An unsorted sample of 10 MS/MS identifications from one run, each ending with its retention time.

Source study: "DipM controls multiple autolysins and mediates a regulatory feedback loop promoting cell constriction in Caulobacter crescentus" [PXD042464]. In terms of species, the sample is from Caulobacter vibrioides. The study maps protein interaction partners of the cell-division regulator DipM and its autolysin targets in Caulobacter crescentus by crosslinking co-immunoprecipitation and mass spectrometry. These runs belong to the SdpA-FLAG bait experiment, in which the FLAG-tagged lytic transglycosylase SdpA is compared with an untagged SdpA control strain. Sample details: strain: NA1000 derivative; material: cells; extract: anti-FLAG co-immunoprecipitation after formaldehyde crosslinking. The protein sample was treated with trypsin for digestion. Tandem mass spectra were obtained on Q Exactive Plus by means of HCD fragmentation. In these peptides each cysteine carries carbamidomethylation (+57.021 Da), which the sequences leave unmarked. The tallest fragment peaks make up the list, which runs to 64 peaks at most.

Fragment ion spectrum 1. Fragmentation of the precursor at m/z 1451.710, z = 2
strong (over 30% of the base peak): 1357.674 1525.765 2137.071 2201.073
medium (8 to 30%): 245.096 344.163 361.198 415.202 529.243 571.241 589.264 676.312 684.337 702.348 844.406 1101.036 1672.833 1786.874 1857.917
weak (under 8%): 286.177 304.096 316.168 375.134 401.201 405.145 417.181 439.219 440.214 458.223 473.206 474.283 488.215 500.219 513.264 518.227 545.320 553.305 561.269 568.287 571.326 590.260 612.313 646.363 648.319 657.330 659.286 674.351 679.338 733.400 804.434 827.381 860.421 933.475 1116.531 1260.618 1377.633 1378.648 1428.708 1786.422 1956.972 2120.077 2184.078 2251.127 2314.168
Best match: GMDTLALPM[Oxidation]VANFPAPPTEEASTAIWR, almost certain, 99%
Explained peaks: y2 +WR = 361.20, y3 +I = 474.28, y4 +A = 545.32, y5 +T = 646.36, y6 +S = 733.40, y7 +A = 804.43, y8 +E = 933.48, y11 +PTE = 1260.62, y12 +P = 1357.67, y13 +A = 1428.71, y14 +P = 1525.77, y15 +F = 1672.83, y16 +N = 1786.87, y17 +A = 1857.92, y18 +V = 1956.97, y20 +PM[Oxidation] = 2201.07, y20^2+ = 1101.04, y21 +L = 2314.17, b3 +GMD = 304.10, b4 +T = 405.15, b5 +L = 518.23, b6 +A = 589.26, b7 +L = 702.35, b11 = 1116.53, y20-CH4SO = 2137.07, b5-H2O = 500.22, b7-H2O = 684.34, a6 = 561.27, a7 = 674.35, int(PM[Oxidation]) = 245.10, int(TLA) = 286.18, int(PM[Oxidation]V) = 344.16, int(DTLA) = 401.20, int(PM[Oxidation]VA) = 415.20, int(PM[Oxidation]VAN) = 529.24, int(PM[Oxidation]VANF) = 676.31
Recorded at 72.0 min

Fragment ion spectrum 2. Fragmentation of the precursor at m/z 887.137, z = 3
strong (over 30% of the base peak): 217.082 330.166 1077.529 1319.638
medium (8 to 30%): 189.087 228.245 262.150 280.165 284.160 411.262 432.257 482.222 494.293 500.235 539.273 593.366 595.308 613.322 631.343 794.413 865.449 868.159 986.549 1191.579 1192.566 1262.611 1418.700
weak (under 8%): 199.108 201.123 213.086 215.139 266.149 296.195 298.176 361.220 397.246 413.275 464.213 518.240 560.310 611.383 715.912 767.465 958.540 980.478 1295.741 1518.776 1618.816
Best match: SELSTIPTVLTVVGANPDAYAQAVSR, almost certain, 99%
Explained peaks: y2 +SR = 262.15, y3 +V = 361.22, y4 +A = 432.26, y5 +Q = 560.31, y6 +A = 631.34, y7 +Y = 794.41, y8 +A = 865.45, y9 +D = 980.48, y10 +P = 1077.53, y10^2+ = 539.27, y11 +N = 1191.58, y12 +A = 1262.61, y13 +G = 1319.64, y14 +V = 1418.70, y16 +TV = 1618.82, b2 +SE = 217.08, b3 +L = 330.17, b5 +ST = 518.24, y9-NH3^2+ = 482.22, b5-H2O = 500.24, b6-H2O = 613.32, a2 = 189.09, int(PT) = 199.11, int(LS) = 201.12, int(PD) = 213.09, int(TI) = 215.14, int(PTV-H2O) = 280.17, int(PTV) = 298.18, int(IPTV) = 411.26, int(VLTV) = 413.28
Recorded at 70.6 min

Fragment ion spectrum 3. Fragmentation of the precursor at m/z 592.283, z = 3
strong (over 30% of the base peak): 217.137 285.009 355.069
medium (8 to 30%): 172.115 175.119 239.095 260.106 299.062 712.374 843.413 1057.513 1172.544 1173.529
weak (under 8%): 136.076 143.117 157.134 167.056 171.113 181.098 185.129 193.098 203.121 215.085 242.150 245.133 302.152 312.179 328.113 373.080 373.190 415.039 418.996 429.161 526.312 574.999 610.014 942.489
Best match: MIGAMVDDVMGETLHR, almost certain, 99%
Explained peaks: y1 +R = 175.12, y2 +H = 312.18, y4 +TL = 526.31, y6 +GE = 712.37, y7 +M = 843.41, y8 +V = 942.49, y9 +D = 1057.51, y10 +D = 1172.54, b2 +MI = 245.13, b3 +G = 302.15, b4 +A = 373.19, a2 = 217.14, int(IGA) = 242.15, int(GAM) = 260.11
Recorded at 52.5 min

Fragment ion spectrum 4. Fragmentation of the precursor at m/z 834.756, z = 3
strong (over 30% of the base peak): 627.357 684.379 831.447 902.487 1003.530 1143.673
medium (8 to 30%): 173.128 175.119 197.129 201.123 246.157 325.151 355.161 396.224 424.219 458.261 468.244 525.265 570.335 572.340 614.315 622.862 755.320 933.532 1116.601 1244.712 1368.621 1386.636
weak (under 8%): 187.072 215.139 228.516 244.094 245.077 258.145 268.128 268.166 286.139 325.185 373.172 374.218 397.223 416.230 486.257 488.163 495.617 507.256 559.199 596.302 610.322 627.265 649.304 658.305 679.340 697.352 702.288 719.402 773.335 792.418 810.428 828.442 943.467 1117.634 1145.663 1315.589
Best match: SIDGLQTIDEGEGAITAFGGPVQAR, almost certain, 99%
Explained peaks: y1 +R = 175.12, y2 +A = 246.16, y3 +Q = 374.22, y5 +PV = 570.34, y6 +G = 627.36, y7 +G = 684.38, y8 +F = 831.45, y8^2+ = 416.23, y9 +A = 902.49, y10 +T = 1003.53, b2 +SI = 201.12, b4 +DG = 373.17, b5 +L = 486.26, b6 +Q = 614.32, b8 +TI = 828.44, b9 +D = 943.47, b13 = 1315.59, b14 +A = 1386.64, y6-NH3 = 610.32, b4-H2O = 355.16, b5-H2O = 468.24, b6-H2O = 596.30, b7-H2O = 697.35, b8-H2O = 810.43, b14-H2O = 1368.62, a2 = 173.13, a5 = 458.26, int(EG) = 187.07, int(PV) = 197.13, int(TI) = 215.14, int(GEG) = 244.09, int(DE) = 245.08, int(IDG) = 286.14, int(PVQ) = 325.19, int(PVQA) = 396.22
Recorded at 58.6 min

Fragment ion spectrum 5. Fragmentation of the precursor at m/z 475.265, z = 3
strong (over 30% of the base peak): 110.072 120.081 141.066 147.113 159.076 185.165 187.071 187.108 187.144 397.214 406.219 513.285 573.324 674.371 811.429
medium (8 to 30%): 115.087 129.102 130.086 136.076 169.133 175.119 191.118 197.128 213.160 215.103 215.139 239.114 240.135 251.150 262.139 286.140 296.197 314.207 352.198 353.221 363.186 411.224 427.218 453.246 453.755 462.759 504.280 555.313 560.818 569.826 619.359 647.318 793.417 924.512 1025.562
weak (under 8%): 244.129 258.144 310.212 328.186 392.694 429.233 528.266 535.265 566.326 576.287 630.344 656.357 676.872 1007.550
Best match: ADVITLHTPLTDK, almost certain, 99%
Explained peaks: y1 +K = 147.11, y2 +D = 262.14, y3 +T = 363.19, y5 +PL = 573.32, y6 +T = 674.37, y7 +H = 811.43, y7^2+ = 406.22, y8 +L = 924.51, y8^2+ = 462.76, y9 +T = 1025.56, y9^2+ = 513.29, y10^2+ +I = 569.83, y11^2+ +V = 619.36, y12^2+ +D = 676.87, b2 +AD = 187.07, b3 +V = 286.14, y1-H2O = 129.10, y1-NH3 = 130.09, y2-H2O = 244.13, y5-H2O = 555.31, y6-H2O = 656.36, y7-H2O = 793.42, y7-H2O^2+ = 397.21, y8-H2O^2+ = 453.76, y9-H2O = 1007.55, y9-H2O^2+ = 504.28, y10-H2O^2+ = 560.82, a2 = 159.08, a3 = 258.14, int(VI-CO) = 185.17, int(DV-CO) = 187.11, int(IT-CO) = 187.14, int(IT-H2O) = 197.13, int(VI) = 213.16, int(DV) = 215.10, int(IT) = 215.14, int(HT) = 239.11, int(LH) = 251.15, int(VIT-H2O) = 296.20, int(VIT) = 314.21, int(DVI) = 328.19, int(TLH) = 352.20, int(PLTD) = 427.22, int(DVIT) = 429.23, int(TLHT) = 453.25, imm H = 110.07
Recorded at 37.8 min

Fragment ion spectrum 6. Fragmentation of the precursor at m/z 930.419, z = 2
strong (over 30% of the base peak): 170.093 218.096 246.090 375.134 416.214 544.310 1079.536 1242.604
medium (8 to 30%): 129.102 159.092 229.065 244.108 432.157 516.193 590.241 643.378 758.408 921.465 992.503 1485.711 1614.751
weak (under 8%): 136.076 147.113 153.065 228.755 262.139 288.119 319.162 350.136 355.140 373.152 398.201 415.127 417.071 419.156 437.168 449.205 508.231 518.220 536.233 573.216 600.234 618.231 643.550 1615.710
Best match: NMEGWYSAYDVKPGDK, almost certain, 99%
Explained peaks: y1 +K = 147.11, y2 +D = 262.14, y3 +G = 319.16, y4 +P = 416.21, y5 +K = 544.31, y6 +V = 643.38, y7 +D = 758.41, y8 +Y = 921.47, y9 +A = 992.50, y10 +S = 1079.54, y11 +Y = 1242.60, y13 +GW = 1485.71, y14 +E = 1614.75, b2 +NM = 246.09, b3 +E = 375.13, b4 +G = 432.16, b5 +W = 618.23, y1-H2O = 129.10, y4-H2O = 398.20, b2-NH3 = 229.07, b4-NH3 = 415.13, b5-H2O = 600.23, a2 = 218.10, a5 = 590.24, int(GW) = 244.11, int(AYD) = 350.14, int(EGW-H2O) = 355.14, int(EGW) = 373.15, int(SAYD) = 437.17, int(AYDV) = 449.21, imm Y = 136.08, imm W = 159.09
Recorded at 34.9 min

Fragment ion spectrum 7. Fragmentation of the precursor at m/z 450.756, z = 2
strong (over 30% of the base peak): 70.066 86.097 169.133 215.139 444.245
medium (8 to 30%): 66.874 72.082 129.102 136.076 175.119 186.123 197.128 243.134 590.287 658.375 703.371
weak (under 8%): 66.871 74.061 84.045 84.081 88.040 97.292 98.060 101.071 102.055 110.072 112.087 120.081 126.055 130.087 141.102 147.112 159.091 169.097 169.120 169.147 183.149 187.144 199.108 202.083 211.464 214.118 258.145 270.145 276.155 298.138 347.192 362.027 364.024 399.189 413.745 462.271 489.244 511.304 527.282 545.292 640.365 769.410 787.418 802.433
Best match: LELTPAEK, almost certain, 99%
Explained peaks: y1 +K = 147.11, y2 +E = 276.16, y3 +A = 347.19, y4 +P = 444.25, y5 +T = 545.29, y6 +L = 658.38, y7 +E = 787.42, b2 +LE = 243.13, y1-H2O = 129.10, y1-NH3 = 130.09, y2-H2O = 258.15, y5-H2O = 527.28, y6-H2O = 640.37, y7-H2O = 769.41, a2 = 215.14, int(PA-CO) = 141.10, int(PA) = 169.10, int(TP) = 199.11, int(TPA) = 270.15, int(PAE) = 298.14, int(TPAE) = 399.19, imm P = 70.07, imm T = 74.06, imm E-H2O = 84.05, imm K-NH3 = 84.08, imm L/I = 86.10, imm E = 102.06
Recorded at 21.9 min

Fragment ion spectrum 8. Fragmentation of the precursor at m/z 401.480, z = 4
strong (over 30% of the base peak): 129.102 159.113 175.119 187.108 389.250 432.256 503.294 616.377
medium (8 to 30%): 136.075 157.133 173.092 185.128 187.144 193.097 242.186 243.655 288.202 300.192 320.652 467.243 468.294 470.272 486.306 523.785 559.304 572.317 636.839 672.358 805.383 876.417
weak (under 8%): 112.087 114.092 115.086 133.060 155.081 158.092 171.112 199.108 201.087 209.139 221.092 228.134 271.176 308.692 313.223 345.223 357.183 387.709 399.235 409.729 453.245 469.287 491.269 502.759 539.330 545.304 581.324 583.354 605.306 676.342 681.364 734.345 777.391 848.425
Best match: LKAEGYRVEAPTIR, almost certain, 99%
Explained peaks: y1 +R = 175.12, y2 +I = 288.20, y3 +T = 389.25, y4 +P = 486.31, y4^2+ = 243.66, y10^2+ = 581.32, y12^2+ +AE = 681.36, b2 +LK = 242.19, b3 +A = 313.22, b7^2+ = 409.73, b9^2+ +VE = 523.79, b10^2+ +A = 559.30, y1-NH3 = 158.09, y2-NH3 = 271.18, y4-H2O = 468.29, y5-H2O = 539.33, y10-H2O^2+ = 572.32, y11-H2O^2+ = 636.84, y12-H2O^2+ = 672.36, imm R-NH3 = 112.09, imm Y = 136.08
Probable co-eluting peptide: SVIAGLSR (2+, m/z 401.74): b2 = 187.11, b3 = 300.19, y4 = 432.26, y5 = 503.29, y6 = 616.38
Recorded at 23.9 min

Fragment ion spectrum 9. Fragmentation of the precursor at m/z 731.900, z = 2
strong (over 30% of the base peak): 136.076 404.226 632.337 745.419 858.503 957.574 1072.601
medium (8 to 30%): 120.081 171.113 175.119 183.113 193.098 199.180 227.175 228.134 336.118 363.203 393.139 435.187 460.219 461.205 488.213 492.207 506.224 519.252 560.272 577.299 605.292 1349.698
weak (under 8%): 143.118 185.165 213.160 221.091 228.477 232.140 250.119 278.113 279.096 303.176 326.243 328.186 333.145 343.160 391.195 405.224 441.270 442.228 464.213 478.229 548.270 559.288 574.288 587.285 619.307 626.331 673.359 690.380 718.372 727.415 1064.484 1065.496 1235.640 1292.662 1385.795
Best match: LGGYDVLILDTAGR, almost certain, 99%
Explained peaks: y1 +R = 175.12, y2 +G = 232.14, y3 +A = 303.18, y4 +T = 404.23, y5 +D = 519.25, y6 +L = 632.34, y7 +I = 745.42, y8 +L = 858.50, y9 +V = 957.57, y10 +D = 1072.60, y13 +GGY = 1349.70, b2 +LG = 171.11, b3 +G = 228.13, b4 +Y = 391.20, b5 +D = 506.22, b6 +V = 605.29, b7 +L = 718.37, y7-H2O = 727.42, b5-H2O = 488.21, b6-H2O = 587.29, a2 = 143.12, a4 = 363.20, a5 = 478.23, a6 = 577.30, a7 = 690.38, int(VL-CO) = 185.17, int(GY-CO) = 193.10, int(LI-CO) = 199.18, int(VL) = 213.16, int(GY) = 221.09, int(LI) = 227.18, int(GGY) = 278.11, int(YD) = 279.10, int(VLI) = 326.24, int(DVL) = 328.19, int(GYD) = 336.12, int(GGYD) = 393.14, int(GYDV) = 435.19, int(DVLI) = 441.27, imm Y = 136.08
Recorded at 55.7 min

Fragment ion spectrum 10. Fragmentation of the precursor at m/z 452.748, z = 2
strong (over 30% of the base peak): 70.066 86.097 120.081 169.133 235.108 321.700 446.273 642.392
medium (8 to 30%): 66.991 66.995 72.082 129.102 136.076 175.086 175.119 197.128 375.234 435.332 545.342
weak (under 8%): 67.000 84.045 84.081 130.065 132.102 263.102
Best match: DFPVASLR, almost certain, 99%
Explained peaks: y1 +R = 175.12, y3 +SL = 375.23, y4 +A = 446.27, y5 +V = 545.34, y6 +P = 642.39, y6^2+ = 321.70, b2 +DF = 263.10, a2 = 235.11, int(PV-CO) = 169.13, int(PV) = 197.13, imm P = 70.07, imm V = 72.08, imm L/I = 86.10, imm F = 120.08
Recorded at 37.4 min